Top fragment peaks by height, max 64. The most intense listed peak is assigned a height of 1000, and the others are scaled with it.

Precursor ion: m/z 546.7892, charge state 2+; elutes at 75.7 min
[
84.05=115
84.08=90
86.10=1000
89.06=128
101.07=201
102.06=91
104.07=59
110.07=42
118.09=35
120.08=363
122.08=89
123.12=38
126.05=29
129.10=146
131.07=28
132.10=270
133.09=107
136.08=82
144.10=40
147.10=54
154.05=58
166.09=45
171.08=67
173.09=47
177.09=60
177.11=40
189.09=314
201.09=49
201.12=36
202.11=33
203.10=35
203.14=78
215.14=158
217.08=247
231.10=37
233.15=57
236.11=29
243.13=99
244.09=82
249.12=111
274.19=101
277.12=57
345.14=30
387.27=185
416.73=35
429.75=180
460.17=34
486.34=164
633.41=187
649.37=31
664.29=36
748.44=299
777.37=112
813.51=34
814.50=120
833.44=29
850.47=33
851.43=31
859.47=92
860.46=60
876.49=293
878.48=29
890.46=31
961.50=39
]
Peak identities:
84.05  immonium E-H2O
86.10  immonium L/I
101.07  immonium Q
102.06  immonium E
118.09  y1
120.08  immonium F
189.09  a2
217.08  b2
244.09  int. QD
274.19  y2
345.14  b3
387.27  y3
429.75  y7-H2O^2
460.17  b4
486.34  y4
633.41  y5
748.44  y6
859.47  y7-NH3
876.49  y7
Proposed sequence: SEQDFVLRV (99%)
PTMs: none
Molecular formula: C48H77N13O16
Calculated monoisotopic mass: 1091.5611 Da
Mass error: +2.5 ppm
Matched intensity: 58%
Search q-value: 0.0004
Organism: Homo sapiens
Residues the ladder does not order: S1-E2

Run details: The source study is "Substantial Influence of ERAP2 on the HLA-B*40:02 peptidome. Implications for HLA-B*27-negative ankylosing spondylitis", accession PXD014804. Species of origin: Homo sapiens. Recorded for this sample: strain: HMy2.C1R transfected with HLA-B*40:02; material: B lymphoblastoid cells; extract: HLA class I-bound peptides (W6/32 immunoaffinity, acid elution). These are peptides measured without any protease digest. The fragmentation method was HCD, and the measurements were made on Q Exactive.